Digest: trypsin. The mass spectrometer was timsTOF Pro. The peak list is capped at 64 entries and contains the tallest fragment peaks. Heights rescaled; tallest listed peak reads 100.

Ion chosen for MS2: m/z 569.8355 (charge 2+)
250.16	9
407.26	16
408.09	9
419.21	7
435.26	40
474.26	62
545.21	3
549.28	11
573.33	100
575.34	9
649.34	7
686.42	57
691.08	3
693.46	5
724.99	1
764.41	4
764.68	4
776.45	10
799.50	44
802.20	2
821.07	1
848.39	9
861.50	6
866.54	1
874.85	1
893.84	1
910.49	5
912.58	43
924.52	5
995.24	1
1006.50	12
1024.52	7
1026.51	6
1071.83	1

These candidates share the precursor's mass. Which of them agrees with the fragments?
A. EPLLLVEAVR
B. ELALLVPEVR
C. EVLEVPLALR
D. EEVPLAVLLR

The peptide is EPLLLVEAVR (A). Matched b and y ions: 5 for A, 0 for B, 0 for C and 0 for D.

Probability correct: 0.99
Fragment ions:
y5	573.33
y4	474.26
y6	686.42
y7	799.50
y8	912.58
b4-H2O	435.26
b7-H2O	776.45